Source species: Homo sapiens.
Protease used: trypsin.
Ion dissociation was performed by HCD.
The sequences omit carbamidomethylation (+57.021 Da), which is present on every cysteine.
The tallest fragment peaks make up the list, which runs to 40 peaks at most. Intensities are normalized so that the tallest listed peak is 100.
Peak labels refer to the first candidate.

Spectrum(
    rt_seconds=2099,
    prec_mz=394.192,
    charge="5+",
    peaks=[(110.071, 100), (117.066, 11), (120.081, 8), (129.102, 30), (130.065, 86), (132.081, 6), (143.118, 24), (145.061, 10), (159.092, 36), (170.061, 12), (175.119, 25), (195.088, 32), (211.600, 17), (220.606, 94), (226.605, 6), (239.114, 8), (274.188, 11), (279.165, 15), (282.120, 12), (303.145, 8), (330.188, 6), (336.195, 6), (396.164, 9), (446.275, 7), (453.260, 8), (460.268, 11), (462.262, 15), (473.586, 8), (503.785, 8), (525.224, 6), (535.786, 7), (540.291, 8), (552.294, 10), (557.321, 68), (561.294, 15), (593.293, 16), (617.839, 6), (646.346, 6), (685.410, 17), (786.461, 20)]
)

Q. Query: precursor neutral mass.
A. 1965.924 Da, the result of (m/z minus 1.00728) times 5.

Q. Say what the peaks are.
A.
mz,ion
175.119,y1 +R
274.188,y2 +V
460.268,y3 +W
557.321,y4 +P
279.165,y4++
685.410,y5 +K
786.461,y6 +T
462.262,y7++ +H
535.786,y8++ +M[Oxidation]
593.293,y9++ +D
195.088,b2 +HG
282.120,b3 +S
525.224,b5 +WG
540.291,y4-NH3
453.260,y7-H2O++
503.785,y8-CH4SO++
561.294,y9-CH4SO++
117.066,int GS-CO
145.061,int GS
239.114,int HT
110.071,Imm-H
159.092,Imm-W

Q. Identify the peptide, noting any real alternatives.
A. HGSWGSGLDM[Oxidation]HTKPWVR (0.99)